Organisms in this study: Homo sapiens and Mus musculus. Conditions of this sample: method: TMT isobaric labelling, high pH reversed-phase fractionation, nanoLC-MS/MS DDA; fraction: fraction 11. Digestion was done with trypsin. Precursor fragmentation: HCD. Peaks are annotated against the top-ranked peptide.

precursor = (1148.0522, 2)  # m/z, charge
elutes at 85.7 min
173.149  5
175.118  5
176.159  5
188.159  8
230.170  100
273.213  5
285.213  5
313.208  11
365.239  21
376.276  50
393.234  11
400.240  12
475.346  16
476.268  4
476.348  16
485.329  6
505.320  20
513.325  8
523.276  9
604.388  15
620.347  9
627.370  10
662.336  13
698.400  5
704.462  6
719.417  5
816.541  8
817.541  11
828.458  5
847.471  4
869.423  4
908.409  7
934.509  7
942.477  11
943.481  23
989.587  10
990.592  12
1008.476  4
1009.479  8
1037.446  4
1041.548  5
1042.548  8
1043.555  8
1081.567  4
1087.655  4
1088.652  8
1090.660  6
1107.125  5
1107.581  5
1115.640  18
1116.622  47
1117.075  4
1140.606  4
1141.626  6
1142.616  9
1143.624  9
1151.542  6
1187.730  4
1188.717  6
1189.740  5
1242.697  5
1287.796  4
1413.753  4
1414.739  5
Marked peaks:
| m/z | ion |
|---|---|
| 376.28 | y1 |
| 505.32 | y2 |
| 620.35 | y3 |
| 719.42 | y4 |
| 847.47 | y5 |
| 934.51 | y6 |
| 1081.57 | y7 |
| 393.23 | b1 |
| 908.41 | b6-CH4SO |
| 1037.45 | b7-CH4SO |
| 365.24 | a1 |
| 230.17 | tag ion |
Potential peptides: {"(tmt)-YMADM(ox)DELFSQVDEK(tmt)": 0.65, "(tmt)-YM(ox)ADMDELFSQVDEK(tmt)": 0.35}
Precursor neutral mass: 2294.090 Da